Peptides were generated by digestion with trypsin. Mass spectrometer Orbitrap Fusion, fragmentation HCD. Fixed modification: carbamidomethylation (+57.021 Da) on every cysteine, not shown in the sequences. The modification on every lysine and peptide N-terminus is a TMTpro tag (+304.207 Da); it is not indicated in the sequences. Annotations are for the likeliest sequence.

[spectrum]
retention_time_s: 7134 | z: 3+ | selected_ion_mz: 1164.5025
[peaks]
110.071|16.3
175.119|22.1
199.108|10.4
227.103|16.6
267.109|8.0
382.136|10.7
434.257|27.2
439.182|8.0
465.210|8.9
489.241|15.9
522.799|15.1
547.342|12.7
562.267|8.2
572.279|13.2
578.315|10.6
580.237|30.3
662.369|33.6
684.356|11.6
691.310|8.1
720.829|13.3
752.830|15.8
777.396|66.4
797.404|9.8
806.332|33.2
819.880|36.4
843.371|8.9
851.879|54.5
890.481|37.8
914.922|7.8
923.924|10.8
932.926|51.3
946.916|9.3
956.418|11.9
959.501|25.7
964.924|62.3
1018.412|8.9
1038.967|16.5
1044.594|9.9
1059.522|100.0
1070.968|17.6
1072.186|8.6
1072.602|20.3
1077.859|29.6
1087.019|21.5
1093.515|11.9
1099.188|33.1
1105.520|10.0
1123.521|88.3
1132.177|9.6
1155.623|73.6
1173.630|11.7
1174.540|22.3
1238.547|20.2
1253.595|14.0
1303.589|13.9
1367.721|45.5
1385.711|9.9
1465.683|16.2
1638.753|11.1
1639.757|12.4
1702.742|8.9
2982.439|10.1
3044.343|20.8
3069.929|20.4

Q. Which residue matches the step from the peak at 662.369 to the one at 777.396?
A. The gap is 115.027, which matches aspartate (D), residue mass 115.027.

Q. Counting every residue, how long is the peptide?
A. A total of 26 residues.

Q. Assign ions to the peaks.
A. {"Imm-H": 110.071, "y1": 175.119, "int PT": 199.108, "int PE": 227.103, "int HE": 267.109, "int HED": 382.136, "b1": 434.257, "int PDPE": 439.182, "int EPTH": 465.210, "y4": 489.241, "b2": 547.342, "y9++": 562.267, "y5-CH4SO": 572.279, "int PTHED": 580.237, "b3": 662.369, "int PEPTHE": 691.310, "y12-CH4SO++": 720.829, "y12++": 752.830, "b4": 777.396, "y14-CH4SO++": 819.880, "y14-NH3++": 843.371, "y14++": 851.879, "b5": 890.481, "y16-CH4SO++": 932.926, "y16-NH3++": 956.418, "b6-H3PO4": 959.501, "y16++": 964.924, "y18-CH4SO++": 1038.967, "y9-CH4SO": 1059.522, "y18++": 1070.968, "y9-H2O": 1105.520, "y9": 1123.521, "y10": 1238.547, "b8-H3PO4": 1253.595, "y11-CH4SO": 1303.589, "b10-H3PO4": 1465.683, "y14-CH4SO": 1638.753, "y14-CH4SO 13C": 1639.757, "y14": 1702.742}

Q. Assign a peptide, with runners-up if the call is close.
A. ELDDIS(+79.97)LT(+79.97)PDPEPTHEDPNYLM(+15.99)ANER (0.99)